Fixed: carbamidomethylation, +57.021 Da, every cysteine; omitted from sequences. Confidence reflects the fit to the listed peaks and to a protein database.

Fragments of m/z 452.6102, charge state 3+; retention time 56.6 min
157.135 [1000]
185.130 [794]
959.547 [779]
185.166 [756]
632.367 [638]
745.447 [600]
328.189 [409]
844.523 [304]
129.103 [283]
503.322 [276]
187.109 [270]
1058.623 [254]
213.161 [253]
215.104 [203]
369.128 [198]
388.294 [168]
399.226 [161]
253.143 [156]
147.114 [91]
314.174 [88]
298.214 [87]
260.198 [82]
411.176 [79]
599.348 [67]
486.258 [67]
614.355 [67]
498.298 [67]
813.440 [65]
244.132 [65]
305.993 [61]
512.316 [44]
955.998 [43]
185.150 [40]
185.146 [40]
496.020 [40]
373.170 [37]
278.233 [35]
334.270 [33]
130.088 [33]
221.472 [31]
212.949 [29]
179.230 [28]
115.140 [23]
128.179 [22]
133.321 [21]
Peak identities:
ion	m/z
y1 +K	147.114
y2 +L	260.198
y3 +K	388.294
y4 +D	503.322
y5 +E	632.367
y6 +I	745.447
y7 +V	844.523
y8 +D	959.547
y9 +V	1058.623
b2 +LA	185.130
b3 +L	298.214
b5 +VD	512.316
y1-H2O	129.103
y1-NH3	130.088
y5-H2O	614.355
a2	157.135
internal LV-CO	185.166
internal VD-CO	187.109
internal LV	213.161
internal VD	215.104
internal DK	244.132
internal VDV	314.174
internal LVD	328.189
internal ALVD	399.226
internal IEDK	486.258
Leading candidate: LALVDVIEDKLK, 50%; or LALVDVLEDKLK, 50%
The sequence fits with Ile and with Leu.
Observed mass: 1354.809 Da

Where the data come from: Taxon: Homo sapiens. The fragments were produced by HCD.